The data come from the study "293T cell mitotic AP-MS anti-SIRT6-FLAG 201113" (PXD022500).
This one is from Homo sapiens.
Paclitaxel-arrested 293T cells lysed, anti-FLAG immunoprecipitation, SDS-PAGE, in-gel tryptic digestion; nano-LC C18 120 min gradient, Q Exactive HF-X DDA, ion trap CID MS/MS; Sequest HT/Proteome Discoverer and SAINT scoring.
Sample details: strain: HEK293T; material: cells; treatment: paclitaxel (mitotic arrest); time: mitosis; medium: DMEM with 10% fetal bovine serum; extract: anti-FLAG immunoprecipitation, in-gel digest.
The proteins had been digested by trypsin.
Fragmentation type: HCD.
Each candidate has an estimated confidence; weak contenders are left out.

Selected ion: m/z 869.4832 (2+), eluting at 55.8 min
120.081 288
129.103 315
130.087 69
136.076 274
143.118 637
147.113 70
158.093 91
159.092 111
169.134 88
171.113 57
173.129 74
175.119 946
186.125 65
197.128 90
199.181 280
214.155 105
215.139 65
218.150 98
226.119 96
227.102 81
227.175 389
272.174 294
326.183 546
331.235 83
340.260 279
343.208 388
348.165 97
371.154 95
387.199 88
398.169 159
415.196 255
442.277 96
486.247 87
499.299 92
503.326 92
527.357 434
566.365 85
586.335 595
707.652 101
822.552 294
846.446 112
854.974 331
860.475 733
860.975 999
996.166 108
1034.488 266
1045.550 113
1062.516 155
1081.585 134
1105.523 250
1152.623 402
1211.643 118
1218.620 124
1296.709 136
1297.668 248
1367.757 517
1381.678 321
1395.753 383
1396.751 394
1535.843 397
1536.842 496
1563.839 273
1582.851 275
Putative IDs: {"LLIYLASNLESGVPAR with a sodium ion in place of a proton (+21.982 Da); the site is not settled": 0.90}
Observed mass: 1736.952 Da
Interpreted peaks: {"136.076": "Imm-Y", "158.093": "y1-NH3", "169.134": "int. VP-CO", "175.119": "y1", "197.128": "int. VP", "199.181": "a2", "227.175": "b2", "326.183": "y3-NH3", "340.260": "b3", "343.208": "y3", "442.277": "y4", "499.299": "y5", "503.326": "b4", "586.335": "y6", "860.475": "precursor-H2O^2+", "860.975": "precursor-NH3^2+", "1034.488": "y10-NH3", "1105.523": "y11-NH3", "1152.623": "b10", "1218.620": "y12-NH3", "1367.757": "a13", "1381.678": "y13-NH3", "1395.753": "b13", "1396.751": "b13 13C", "1535.843": "a15", "1536.842": "a15 13C", "1563.839": "b15"}